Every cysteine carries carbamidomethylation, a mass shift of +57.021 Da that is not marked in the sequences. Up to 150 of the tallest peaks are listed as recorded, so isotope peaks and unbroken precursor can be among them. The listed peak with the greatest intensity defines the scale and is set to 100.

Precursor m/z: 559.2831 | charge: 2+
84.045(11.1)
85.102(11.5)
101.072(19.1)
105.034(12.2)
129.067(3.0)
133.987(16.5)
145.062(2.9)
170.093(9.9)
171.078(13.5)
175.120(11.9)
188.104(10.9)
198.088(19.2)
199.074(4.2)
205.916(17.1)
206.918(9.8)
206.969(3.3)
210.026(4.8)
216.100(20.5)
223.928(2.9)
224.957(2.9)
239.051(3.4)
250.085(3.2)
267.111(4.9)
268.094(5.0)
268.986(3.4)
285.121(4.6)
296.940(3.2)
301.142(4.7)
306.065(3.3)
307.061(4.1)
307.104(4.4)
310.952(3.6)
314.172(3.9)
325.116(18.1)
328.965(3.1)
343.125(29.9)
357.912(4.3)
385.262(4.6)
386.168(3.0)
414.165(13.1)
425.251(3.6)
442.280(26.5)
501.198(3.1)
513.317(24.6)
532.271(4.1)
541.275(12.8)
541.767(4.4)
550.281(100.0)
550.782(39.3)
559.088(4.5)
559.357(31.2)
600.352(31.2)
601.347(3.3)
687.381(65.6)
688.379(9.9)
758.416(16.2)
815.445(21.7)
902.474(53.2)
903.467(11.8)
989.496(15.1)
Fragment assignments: 175.12 -> y(1) +R | 385.26 -> y(3) +PI | 442.28 -> y(4) +G | 513.32 -> y(5) +A | 600.35 -> y(6) +S | 687.38 -> y(7) +S | 758.42 -> y(8) +A | 815.45 -> y(9) +G | 902.47 -> y(10) +S | 989.50 -> y(11) +S | 216.10 -> b(2) +QS | 425.25 -> y(4)-NH3 | 198.09 -> b(2)-H2O | 199.07 -> b(2)-NH3 | 285.12 -> b(3)-H2O | 343.13 -> b(4)-NH3 | 414.17 -> b(5)-NH3 | 501.20 -> b(6)-NH3 | 101.07 -> a(1) | 188.10 -> a(2) | 550.28 -> p-H2O++ | 129.07 -> int(GA) | 145.06 -> int(SG) | 84.05 -> imm Q-NH3 | 550.78 -> p-H2O++ isotope | 688.38 -> y(7) isotope
Match: QSSGASSAGPIR, very strong
PTMs: none
Chemical formula: C44H76N16O18
Intensity explained: 69%
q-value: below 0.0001

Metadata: The peptides result from digestion with trypsin. Mass spectrometer: Q Exactive.